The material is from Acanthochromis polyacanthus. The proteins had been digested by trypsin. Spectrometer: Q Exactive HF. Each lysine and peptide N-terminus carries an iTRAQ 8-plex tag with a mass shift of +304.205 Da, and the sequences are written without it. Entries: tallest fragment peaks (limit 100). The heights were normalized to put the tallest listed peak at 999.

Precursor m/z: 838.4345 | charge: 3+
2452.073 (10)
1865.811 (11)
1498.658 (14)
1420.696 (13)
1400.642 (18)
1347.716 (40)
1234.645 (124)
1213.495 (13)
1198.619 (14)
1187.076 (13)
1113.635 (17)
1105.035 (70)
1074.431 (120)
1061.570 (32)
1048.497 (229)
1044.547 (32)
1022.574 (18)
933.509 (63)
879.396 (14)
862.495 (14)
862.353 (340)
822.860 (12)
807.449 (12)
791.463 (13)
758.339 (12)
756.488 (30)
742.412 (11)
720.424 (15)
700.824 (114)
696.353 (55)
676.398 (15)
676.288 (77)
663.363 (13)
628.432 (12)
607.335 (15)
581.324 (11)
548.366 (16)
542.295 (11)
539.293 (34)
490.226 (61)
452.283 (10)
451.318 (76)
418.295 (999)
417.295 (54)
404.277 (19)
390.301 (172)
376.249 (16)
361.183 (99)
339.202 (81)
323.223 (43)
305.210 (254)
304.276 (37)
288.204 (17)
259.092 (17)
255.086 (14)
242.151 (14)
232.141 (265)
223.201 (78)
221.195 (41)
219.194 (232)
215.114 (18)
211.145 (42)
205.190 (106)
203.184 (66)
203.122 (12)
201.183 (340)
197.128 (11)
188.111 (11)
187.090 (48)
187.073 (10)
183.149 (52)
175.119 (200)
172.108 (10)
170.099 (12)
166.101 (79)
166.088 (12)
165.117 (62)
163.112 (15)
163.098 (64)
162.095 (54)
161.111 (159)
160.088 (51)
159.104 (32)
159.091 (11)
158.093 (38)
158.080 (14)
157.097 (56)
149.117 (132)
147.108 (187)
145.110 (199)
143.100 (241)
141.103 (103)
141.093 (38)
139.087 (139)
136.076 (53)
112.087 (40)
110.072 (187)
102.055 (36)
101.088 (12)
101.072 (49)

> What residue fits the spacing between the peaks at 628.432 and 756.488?
It works out to 128.056, which fits glutamine (Q) (residue mass 128.059).

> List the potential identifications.
LPLQLEDAVRPDGEGEEEGR
Probability: 0.99

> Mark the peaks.
101.072 = imm. Q, 102.055 = imm. E, 112.087 = imm. R-NH3, 158.093 = y1-NH3+, 175.119 = y1+, 215.114 = y2-NH3+, 232.141 = y2+, 305.210 = cleaved tag, 339.202 = internal PLQ, 361.183 = y3+, 390.301 = a1+, 418.295 = b1+, 452.283 = internal PLQL, 490.226 = y4+, 628.432 = b3+, 676.288 = y6+, 696.353 = internal PLQLED, 700.824 = y13++, 720.424 = b10++, 756.488 = b4+, 758.339 = y14++, 822.860 = y15++, 862.353 = y8+, 879.396 = y16++, 1048.497 = y19++, 1074.431 = y10+, 1113.635 = b7+, 1213.495 = y11-NH3+, 1400.642 = y13+, 1498.658 = y14-NH3+

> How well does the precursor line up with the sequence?
Calculated m/z: 838.4310; error: +4.2 ppm.